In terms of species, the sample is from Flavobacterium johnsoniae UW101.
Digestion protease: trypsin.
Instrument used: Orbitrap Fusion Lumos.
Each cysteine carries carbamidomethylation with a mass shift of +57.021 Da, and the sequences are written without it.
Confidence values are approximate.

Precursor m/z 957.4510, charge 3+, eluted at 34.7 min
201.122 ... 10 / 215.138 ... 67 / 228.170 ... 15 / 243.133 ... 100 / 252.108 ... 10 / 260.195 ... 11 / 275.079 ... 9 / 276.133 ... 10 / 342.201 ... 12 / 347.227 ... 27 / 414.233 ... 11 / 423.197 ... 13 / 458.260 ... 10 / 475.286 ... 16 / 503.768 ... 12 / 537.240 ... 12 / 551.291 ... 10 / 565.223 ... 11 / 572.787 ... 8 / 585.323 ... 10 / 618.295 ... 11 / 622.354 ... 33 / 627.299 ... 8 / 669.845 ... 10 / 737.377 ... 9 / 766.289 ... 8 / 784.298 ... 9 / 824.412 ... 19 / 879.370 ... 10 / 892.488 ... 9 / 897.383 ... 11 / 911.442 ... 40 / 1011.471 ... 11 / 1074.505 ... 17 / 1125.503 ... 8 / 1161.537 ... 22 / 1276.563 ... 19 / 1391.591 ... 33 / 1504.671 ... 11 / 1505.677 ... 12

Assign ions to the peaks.
* 260.195 = y2
* 347.227 = y3
* 475.286 = y4
* 622.354 = y5
* 737.377 = y6
* 824.412 = y7
* 911.442 = y8
* 1074.505 = y9
* 1161.537 = y10
* 1276.563 = y11
* 1391.591 = y12
* 1504.671 = y13
* 243.133 = b2
* 342.201 = b3
* 585.323 = b5
* 892.488 = b8
* 503.768 = b9++
* 627.299 = b11++
* 458.260 = y4-NH3
* 618.295 = b11-H2O++
* 215.138 = a2
* 201.122 = int. SL
* 228.170 = int. VK
* 252.108 = int. HN
* 275.079 = int. NC
* 276.133 = int. FQ
* 414.233 = int. KN(deam)GI
* 423.197 = int. N(deam)GIH
* 1505.677 = y13 13C

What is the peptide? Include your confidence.
LEVKN(deam)GIHNCSLIDDSYSSDFQSLK 0.90

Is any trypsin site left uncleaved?
Cleavage did not occur after K4; the total is 1.

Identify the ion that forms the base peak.
The peak at m/z 243.133 comes from b2, that is, the first 2 residues (LE), charge 1+.

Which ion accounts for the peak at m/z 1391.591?
The signal at m/z 1391.591 is annotated y12: the last 12 residues (DDSYSSDFQSLK), charge 1+.